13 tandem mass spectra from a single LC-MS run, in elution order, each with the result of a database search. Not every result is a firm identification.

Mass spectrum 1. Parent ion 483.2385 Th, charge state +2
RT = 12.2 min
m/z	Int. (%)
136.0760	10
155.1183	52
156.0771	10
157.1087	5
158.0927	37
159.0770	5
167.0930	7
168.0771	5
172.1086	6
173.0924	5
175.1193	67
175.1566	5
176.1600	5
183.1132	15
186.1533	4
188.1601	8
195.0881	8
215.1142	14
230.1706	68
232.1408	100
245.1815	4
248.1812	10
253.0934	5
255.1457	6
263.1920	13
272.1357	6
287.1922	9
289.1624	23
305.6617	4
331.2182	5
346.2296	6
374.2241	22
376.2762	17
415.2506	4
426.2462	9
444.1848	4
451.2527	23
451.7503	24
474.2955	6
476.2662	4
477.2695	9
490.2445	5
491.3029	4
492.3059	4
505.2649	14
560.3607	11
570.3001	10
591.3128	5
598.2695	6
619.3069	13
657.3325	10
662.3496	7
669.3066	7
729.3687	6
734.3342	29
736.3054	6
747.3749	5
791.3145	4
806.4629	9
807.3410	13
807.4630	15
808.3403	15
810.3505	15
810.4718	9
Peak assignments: y1-18 = 157.11, y1-17 = 158.09, y1 = 175.12, y2-17 = 215.11, cleaved tag = 230.17, y2 = 232.14, b1 = 287.19, a2 = 346.23, b2 = 374.22, y4-17 = 444.18, a3 = 477.27, b3 = 505.26, a4 = 591.31, b4 = 619.31, b5 = 734.33
Interpretation: [+229.1629]-GSMNDGR
Match probability: 80%

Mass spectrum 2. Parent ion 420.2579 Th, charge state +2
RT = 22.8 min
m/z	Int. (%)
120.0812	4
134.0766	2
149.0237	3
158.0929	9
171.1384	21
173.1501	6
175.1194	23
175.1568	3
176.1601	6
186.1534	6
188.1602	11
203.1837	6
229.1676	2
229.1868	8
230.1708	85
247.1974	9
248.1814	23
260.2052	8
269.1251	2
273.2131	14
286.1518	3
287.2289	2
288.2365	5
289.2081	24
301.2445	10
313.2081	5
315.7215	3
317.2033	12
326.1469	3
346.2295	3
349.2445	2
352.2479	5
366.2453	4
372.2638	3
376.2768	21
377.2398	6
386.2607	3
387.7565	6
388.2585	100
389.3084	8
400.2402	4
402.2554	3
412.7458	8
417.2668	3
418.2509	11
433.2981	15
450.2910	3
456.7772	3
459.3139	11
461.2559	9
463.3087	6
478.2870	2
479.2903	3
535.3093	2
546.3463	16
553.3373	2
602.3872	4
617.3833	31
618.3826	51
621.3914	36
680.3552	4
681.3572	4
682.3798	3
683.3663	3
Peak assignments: no assignments
Interpretation: unassigned

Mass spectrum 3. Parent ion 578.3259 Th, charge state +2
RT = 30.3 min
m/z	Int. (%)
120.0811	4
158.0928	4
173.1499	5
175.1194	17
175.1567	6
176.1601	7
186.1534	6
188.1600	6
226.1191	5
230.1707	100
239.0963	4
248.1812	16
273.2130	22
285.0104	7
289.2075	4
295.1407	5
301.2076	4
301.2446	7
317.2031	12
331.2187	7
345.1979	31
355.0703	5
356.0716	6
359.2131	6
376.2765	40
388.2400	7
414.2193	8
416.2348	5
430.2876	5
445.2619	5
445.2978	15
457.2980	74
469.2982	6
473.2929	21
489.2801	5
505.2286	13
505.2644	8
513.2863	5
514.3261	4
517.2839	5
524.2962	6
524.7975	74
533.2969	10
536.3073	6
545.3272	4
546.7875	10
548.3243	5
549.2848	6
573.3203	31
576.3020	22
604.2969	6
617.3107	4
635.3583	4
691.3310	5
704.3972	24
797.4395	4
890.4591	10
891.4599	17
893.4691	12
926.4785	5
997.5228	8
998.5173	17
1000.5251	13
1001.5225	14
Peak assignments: no assignments
Interpretation: none found

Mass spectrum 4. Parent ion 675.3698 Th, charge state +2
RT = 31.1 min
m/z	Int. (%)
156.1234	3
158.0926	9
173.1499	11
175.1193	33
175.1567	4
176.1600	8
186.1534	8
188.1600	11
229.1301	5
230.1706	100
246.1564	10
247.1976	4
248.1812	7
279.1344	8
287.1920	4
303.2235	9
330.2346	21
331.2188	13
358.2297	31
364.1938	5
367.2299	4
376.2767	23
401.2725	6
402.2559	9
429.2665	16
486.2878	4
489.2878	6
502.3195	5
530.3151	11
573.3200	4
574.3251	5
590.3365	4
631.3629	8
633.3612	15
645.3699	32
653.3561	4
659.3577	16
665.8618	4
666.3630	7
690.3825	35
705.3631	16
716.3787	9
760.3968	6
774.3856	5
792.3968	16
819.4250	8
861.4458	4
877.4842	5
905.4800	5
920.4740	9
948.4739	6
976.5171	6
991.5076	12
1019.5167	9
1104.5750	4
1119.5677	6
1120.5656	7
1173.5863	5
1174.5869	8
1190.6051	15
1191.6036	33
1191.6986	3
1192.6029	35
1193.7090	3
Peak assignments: no assignments
Interpretation: not identified

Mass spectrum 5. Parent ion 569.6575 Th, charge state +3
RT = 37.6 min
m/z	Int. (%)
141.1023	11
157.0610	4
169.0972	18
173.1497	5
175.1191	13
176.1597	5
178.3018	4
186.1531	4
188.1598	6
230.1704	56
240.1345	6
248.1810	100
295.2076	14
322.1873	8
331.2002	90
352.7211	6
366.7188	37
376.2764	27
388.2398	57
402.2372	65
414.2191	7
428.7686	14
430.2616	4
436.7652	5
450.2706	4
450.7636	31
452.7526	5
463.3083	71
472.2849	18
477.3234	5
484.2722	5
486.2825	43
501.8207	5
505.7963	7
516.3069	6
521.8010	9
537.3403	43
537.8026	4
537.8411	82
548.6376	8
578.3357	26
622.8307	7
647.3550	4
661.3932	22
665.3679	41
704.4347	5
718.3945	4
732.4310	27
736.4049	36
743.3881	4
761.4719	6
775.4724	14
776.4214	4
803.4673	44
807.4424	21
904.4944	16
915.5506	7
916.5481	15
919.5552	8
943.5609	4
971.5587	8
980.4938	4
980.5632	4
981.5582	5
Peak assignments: no assignments
Interpretation: unknown

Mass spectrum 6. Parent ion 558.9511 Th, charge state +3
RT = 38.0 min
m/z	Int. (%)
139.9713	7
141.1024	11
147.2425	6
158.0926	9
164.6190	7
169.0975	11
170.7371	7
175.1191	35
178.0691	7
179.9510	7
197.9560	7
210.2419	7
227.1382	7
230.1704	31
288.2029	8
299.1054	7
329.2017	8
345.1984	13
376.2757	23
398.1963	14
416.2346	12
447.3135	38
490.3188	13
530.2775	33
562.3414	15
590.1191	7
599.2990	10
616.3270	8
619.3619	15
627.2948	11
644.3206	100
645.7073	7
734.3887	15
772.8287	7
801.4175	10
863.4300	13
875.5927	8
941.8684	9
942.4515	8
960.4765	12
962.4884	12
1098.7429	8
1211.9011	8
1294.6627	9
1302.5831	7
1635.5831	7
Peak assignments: no assignments
Interpretation: unassigned

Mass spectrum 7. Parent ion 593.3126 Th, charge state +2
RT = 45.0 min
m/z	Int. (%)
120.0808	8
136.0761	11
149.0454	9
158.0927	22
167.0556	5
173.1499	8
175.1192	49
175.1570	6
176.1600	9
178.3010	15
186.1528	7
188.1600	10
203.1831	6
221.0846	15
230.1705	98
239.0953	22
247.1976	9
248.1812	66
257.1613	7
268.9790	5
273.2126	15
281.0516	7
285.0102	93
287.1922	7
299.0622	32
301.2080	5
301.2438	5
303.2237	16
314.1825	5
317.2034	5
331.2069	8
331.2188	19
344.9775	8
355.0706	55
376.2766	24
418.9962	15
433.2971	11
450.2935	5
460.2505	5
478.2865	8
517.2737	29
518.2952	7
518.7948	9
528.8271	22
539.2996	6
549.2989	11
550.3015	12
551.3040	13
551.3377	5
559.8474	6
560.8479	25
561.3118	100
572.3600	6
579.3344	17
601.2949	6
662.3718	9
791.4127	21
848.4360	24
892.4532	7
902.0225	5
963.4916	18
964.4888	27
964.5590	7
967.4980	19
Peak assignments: immonium F = 120.08, y1-17 = 158.09, y1 = 175.12, cleaved tag = 230.17, y2-17 = 257.16, a1 = 303.22, y3-17 = 314.18, y3 = 331.21, b1 = 331.22, a2 = 450.29, y4 = 460.25, b2 = 478.29, a3 = 551.34, precursor-64^2 = 561.31, b3 = 579.33, b4-64 = 662.37, b5-64 = 791.41, b6-64 = 848.44
Interpretation: [+229.1629]-TFTM[+15.9949]EGVR
Match probability: 80%

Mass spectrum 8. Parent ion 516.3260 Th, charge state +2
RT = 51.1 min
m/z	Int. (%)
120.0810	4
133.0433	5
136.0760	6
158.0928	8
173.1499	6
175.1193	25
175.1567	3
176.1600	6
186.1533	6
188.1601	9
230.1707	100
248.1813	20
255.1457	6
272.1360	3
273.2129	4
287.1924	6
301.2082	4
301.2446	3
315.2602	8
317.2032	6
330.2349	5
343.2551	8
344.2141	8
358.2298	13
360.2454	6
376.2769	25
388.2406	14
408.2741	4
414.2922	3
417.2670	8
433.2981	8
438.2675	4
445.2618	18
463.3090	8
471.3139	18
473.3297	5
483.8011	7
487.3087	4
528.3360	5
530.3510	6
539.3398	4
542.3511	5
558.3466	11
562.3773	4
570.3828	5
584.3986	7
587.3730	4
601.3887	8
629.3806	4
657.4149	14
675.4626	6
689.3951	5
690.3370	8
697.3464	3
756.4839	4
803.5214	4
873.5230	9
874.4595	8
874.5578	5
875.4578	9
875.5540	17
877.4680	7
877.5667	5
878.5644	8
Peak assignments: y1-17 = 158.09, y1 = 175.12, cleaved tag = 230.17, a1 = 315.26, b1 = 343.26, b3 = 487.31, a4 = 530.35, b4 = 558.35, b5 = 657.41, y7 = 689.40, b6 = 756.48
Interpretation: [+229.1629]-LGSAVVTR
Match probability: 75%

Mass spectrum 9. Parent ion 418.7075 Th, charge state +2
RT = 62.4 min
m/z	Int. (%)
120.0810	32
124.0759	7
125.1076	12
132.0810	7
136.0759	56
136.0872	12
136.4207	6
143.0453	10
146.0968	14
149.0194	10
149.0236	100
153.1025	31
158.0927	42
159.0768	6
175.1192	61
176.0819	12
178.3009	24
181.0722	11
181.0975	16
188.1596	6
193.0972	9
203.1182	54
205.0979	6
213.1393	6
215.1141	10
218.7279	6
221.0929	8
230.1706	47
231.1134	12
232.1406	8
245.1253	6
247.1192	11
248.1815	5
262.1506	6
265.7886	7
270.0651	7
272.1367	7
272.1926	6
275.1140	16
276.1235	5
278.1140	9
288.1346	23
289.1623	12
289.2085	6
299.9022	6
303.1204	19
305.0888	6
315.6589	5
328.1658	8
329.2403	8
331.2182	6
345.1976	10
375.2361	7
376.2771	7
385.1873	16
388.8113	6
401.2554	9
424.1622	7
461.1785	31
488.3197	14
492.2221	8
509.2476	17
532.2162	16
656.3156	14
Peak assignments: no assignments
Interpretation: no reliable match

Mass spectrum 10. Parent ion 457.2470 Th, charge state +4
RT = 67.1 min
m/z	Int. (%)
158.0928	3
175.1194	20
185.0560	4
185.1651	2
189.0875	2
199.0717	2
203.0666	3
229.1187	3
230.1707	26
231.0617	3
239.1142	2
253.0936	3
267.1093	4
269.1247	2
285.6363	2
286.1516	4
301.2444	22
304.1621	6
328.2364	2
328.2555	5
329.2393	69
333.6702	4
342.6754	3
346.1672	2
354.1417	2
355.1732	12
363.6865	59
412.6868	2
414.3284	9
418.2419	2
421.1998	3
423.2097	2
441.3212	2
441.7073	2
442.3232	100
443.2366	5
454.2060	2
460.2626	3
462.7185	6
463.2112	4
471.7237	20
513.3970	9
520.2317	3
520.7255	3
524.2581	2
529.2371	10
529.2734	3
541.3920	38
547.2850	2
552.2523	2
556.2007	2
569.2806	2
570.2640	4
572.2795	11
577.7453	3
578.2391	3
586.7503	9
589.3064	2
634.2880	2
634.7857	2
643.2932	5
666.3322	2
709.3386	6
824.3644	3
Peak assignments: no assignments
Interpretation: no reliable match

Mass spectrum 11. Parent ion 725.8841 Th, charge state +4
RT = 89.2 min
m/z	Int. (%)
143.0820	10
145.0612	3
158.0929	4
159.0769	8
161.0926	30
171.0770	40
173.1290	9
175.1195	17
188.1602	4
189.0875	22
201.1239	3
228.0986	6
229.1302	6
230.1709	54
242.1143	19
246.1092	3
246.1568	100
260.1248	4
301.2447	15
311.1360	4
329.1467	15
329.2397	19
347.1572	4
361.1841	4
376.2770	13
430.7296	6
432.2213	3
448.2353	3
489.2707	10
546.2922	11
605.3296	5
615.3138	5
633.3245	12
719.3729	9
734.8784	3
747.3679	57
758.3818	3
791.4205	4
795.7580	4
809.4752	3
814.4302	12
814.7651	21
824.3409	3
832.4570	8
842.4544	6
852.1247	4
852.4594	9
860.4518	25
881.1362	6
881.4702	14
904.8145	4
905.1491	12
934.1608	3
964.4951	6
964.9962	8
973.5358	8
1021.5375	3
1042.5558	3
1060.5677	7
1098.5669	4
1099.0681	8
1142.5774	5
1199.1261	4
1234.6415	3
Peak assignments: no assignments
Interpretation: not identified

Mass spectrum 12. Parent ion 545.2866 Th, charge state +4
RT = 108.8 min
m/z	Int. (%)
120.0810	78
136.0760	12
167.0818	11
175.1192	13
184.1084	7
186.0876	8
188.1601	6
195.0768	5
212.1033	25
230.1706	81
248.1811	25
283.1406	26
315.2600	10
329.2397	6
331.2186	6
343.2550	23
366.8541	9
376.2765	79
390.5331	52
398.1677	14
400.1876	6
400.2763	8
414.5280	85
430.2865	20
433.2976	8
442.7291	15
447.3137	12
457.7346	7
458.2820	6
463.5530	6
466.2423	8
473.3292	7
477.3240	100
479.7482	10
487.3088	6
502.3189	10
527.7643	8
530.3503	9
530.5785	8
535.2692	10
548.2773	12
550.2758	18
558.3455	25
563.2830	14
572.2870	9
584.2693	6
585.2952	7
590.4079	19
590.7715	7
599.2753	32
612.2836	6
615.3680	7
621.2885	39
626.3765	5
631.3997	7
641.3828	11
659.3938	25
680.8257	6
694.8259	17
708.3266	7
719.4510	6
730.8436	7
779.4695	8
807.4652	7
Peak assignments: no assignments
Interpretation: not identified

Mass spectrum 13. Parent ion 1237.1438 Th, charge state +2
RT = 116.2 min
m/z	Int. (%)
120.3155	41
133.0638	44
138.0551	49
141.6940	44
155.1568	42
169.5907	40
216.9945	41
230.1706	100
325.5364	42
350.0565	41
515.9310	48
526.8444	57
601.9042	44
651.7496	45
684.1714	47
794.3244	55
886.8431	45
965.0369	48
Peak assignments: no assignments
Interpretation: unassigned

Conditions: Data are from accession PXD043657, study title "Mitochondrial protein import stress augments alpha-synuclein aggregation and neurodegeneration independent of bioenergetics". The specimen is from Mus musculus. The sample: material: spinal cord, Triton X-100 insoluble fraction; extract: 0.5% Triton X-100 insoluble fraction. The digest was prepared with trypsin. Instrument: Orbitrap Fusion Lumos.